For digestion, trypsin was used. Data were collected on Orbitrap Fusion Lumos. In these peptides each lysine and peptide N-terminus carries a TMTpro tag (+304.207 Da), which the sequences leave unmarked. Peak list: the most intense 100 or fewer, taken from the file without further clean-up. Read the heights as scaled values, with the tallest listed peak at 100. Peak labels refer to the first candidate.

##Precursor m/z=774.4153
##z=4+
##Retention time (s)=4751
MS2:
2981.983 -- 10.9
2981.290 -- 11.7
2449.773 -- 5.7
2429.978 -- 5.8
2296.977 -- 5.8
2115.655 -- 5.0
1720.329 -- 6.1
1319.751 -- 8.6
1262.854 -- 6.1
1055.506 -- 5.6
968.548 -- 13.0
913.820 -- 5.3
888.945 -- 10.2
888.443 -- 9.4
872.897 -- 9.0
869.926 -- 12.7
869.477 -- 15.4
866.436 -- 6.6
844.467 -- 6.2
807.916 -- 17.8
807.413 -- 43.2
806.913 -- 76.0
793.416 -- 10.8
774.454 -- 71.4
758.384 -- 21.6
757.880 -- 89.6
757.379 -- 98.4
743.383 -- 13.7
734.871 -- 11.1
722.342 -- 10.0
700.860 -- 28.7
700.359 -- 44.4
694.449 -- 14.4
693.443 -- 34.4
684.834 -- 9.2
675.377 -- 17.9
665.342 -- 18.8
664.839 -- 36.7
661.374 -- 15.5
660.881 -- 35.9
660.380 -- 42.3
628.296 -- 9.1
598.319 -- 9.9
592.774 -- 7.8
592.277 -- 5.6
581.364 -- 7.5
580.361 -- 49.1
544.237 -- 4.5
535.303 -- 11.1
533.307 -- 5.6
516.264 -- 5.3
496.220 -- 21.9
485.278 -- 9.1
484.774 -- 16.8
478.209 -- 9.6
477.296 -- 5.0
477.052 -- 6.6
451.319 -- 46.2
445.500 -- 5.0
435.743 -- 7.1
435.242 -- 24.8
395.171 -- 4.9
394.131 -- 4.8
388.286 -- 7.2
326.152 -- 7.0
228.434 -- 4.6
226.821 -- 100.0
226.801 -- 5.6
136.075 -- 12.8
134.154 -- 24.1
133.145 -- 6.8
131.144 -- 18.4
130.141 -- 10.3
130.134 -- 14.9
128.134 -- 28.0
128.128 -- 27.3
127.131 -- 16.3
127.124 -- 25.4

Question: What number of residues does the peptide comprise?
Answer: The peptide is 23 residues long.

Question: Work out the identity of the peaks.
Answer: 757.38 [b(12)(2+)]; 757.88 [b(12)(2+)+i]; 806.91 [b(13)(2+)]; 580.36 [y(2)]; 451.32 [y(1)]; 700.36 [b(11)(2+)]; 807.41 [b(13)(2+)+i]; 660.38 [y(9)(2+)]; 664.84 [b(10)(2+)]; 660.88 [y(9)(2+)+i]; 693.44 [y(3)]; 700.86 [b(11)(2+)+i]; 128.13 [reporter]; 128.13 [reporter]; 127.12 [reporter]; 435.24 [b(5)(2+)]; 134.15 [reporter]; 758.38 [b(12)(2+)+2i]; 665.34 [b(10)(2+)+i]; 131.14 [reporter]; 807.92 [b(13)(2+)+2i]; 484.77 [b(6)(2+)]; 127.13 [reporter]; 869.48 [b(5)]; 130.13 [reporter]; 694.45 [y(3)+i]; 968.55 [b(6)]; 136.08 [imm(Y)]; 535.30 [b(7)(2+)]; 130.14 [reporter]; 888.95 [b(14)(2+)+i]; 598.32 [b(9)-H2O(2+)]; 888.44 [b(14)(2+)]; 485.28 [b(6)(2+)+i]; 1319.75 [y(9)]; 581.36 [y(2)+i]; 435.74 [b(5)(2+)+i]; 326.15 [int PPM]; 133.15 [reporter]

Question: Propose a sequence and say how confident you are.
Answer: QLGHEVTGSDANVYPPMSTLLEK
Probability correct: 0.99
Close rivals: n/a